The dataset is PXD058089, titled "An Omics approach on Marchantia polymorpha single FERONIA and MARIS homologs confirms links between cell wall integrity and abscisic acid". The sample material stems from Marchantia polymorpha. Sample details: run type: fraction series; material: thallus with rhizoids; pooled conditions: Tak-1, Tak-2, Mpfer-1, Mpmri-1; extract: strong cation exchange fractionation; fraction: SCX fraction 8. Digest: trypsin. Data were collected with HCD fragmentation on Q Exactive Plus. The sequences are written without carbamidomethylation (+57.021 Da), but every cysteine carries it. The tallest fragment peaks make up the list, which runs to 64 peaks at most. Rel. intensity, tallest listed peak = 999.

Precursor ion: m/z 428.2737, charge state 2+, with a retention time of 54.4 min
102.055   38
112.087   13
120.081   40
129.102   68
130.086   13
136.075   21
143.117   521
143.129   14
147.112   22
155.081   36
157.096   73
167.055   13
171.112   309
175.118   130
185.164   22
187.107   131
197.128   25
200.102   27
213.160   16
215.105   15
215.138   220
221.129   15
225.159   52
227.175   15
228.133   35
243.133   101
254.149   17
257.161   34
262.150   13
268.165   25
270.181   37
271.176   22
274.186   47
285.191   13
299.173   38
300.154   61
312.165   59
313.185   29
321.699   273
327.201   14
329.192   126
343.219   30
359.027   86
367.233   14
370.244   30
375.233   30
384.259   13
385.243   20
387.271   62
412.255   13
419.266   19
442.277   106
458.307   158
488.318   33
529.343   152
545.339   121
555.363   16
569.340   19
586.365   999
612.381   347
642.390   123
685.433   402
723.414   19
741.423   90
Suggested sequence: GLVGAAIVR
Match probability: 0.99
Not ruled out: -
Modifications: none
Theoretical neutral mass: 854.5338 Da
Backbone bonds with an ion: 7 of 8
Protein: GDP-L-fucose synthase (MARPO_0064s0048, A0A2R6WRC1)
Order not shown by the fragments: G1-L2
Annotated peaks: 112.09 [imm R-NH3] | 129.10 [internal-VG-CO] | 143.12 [a2] | 157.10 [internal-VG] | 171.11 [b2] | 175.12 [y1] | 185.16 [internal-LV-CO] | 200.10 [internal-GAA] | 213.16 [internal-LV] | 228.13 [internal-VGA] | 257.16 [y2-NH3] | 270.18 [b3] | 274.19 [y2] | 299.17 [internal-VGAA] | 313.19 [internal-GAAI] | 327.20 [b4] | 343.22 [y7²⁺] | 370.24 [y3-NH3] | 387.27 [y3] | 419.27 [prec-H2O²⁺] | 458.31 [y4] | 529.34 [y5] | 569.34 [y6-NH3] | 586.37 [y6] | 685.43 [y7]